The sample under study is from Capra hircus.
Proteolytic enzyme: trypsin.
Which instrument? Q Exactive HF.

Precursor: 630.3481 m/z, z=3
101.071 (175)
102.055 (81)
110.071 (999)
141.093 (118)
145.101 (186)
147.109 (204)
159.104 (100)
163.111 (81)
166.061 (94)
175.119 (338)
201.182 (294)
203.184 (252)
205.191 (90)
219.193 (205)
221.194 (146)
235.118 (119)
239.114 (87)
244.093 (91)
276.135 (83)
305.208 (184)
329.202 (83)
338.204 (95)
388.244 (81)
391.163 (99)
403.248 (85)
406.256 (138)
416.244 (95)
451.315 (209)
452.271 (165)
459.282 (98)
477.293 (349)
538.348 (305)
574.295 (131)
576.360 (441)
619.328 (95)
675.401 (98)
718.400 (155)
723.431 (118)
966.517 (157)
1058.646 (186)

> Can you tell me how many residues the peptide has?
Length: 11 residues.

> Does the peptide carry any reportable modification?
Yes, the peptide bears an iTRAQ 8-plex tag on the N-terminus and an iTRAQ 8-plex tag on K11.

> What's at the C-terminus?
Lysine, symbol K.

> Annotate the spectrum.
- y1 +K[iTRAQ8plex], 451.315
- y2 +S, 538.348
- y3 +H, 675.401
- y3++, 338.204
- b1 +[iTRAQ8plex]-T, 406.256
- b2 +A, 477.293
- b3 +V, 576.360
- b4 +F, 723.431
- b6 +QD, 966.517
- y3-H2O++, 329.202
- b2-H2O, 459.282
- int. TH, 239.114
- int. QD, 244.093
- immonium Q, 101.071
- immonium H, 110.071
- intact tag, 305.208

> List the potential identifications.
[iTRAQ8plex]-TAVFQDFTHSK[iTRAQ8plex]
Certainty: 0.99